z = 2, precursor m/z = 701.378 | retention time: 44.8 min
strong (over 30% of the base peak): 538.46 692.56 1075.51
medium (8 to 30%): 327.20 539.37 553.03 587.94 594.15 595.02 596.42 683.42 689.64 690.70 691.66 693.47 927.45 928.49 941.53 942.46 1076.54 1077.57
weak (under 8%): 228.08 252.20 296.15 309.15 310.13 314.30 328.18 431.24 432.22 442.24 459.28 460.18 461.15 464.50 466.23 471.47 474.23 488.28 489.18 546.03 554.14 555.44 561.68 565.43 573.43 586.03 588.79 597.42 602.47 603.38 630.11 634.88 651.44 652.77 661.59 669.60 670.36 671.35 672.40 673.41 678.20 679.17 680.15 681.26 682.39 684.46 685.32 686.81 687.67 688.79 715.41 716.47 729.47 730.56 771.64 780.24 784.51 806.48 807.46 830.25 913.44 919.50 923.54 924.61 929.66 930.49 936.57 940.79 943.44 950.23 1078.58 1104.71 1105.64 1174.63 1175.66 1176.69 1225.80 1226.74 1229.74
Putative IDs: {"QVVPGDQLVM[Oxidation]TAK": "95%"}
Modified residues: oxidation on M10; Elemental formula: C60H104N16O20S; Monoisotopic mass: 1400.7334 Da; Bond coverage: 5 of 12; Measured neutral mass: 1400.741 Da
Peak assignments:
228.08  b2
309.15  b3-H2O
310.13  b3-NH3
327.20  b3
466.23  y4
538.46  y10++
565.43  y5
587.94  y11++
596.42  b6
597.42  b6 iso1
692.56  prec-H2O++
806.48  y7
807.46  y7 iso1
919.50  b9-NH3
1075.51  y10
1076.54  y10 iso1
1174.63  y11
1175.66  y11 iso1

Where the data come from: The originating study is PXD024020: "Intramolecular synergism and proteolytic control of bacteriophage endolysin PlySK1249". Species in the dataset: Streptococcus agalactiae FSL S3-026 and Streptococcus dysgalactiae subsp. equisimilis SK1249. Peptides were generated by digestion with trypsin. Expect fragment mass errors of up to 0.5 m/z.